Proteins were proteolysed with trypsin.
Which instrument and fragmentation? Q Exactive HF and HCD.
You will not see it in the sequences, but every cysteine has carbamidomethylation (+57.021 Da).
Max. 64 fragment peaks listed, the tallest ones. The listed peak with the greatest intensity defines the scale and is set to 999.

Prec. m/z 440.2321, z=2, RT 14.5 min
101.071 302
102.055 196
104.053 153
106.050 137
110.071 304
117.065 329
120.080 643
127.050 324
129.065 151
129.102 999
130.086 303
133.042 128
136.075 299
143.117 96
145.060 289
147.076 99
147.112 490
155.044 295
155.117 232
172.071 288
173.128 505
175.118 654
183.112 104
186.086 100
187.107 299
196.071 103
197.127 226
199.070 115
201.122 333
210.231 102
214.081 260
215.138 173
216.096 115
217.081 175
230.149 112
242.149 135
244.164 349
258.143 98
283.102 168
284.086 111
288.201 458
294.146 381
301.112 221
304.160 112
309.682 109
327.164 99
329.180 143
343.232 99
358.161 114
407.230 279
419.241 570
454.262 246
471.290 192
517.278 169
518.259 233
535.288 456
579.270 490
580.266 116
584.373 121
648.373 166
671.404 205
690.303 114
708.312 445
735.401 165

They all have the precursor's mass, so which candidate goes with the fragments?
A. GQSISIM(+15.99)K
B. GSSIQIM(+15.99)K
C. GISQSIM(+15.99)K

Answer: B
b and y ion matches: 4 for A, 7 for B and 4 for C.

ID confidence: very high, 99%
Annotation:
  147.112 y1
  294.146 y2
  407.230 y3
  535.288 y4
  648.373 y5
  735.401 y6
  145.060 b2
  129.102 y1-H2O
  130.086 y1-NH3
  230.149 y2-CH4SO
  343.232 y3-CH4SO
  471.290 y4-CH4SO
  517.278 y4-H2O
  518.259 y4-NH3
  584.373 y5-CH4SO
  671.404 y6-CH4SO
  127.050 b2-H2O
  214.081 b3-H2O
  327.164 b4-H2O
  117.065 a2
  329.180 int. SIQ
  101.071 immonium Q
  104.053 immonium M